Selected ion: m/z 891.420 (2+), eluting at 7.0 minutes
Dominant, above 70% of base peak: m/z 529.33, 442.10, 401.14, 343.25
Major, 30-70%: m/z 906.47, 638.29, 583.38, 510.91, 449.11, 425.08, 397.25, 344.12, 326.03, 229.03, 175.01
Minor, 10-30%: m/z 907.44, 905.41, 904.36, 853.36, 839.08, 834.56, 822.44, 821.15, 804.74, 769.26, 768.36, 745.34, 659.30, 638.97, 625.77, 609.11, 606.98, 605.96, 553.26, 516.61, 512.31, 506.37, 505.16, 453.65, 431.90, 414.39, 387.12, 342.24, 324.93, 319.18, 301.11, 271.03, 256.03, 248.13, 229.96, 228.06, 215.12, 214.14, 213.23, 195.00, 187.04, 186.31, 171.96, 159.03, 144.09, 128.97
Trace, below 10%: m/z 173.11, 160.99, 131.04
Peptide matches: {"NGGNVLQM(ox)MYEKPER": "likely", "NGGNVLQMM(ox)YEKPER": "unlikely"}
The fragments leave the site open.
Peak labels, assuming the first: 144.09 = a2; 171.96 = b2; 175.01 = y1; 229.03 = b3; 326.03 = b4-NH3; 343.25 = b4; 401.14 = y3; 425.08 = b5-NH3; 442.10 = b5; 529.33 = y4; 834.56 = y14(2+)

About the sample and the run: Protein digestion was performed with trypsin. MS/MS acquired on Orbitrap Fusion Lumos. Fragment m/z values are accurate only to about 0.5.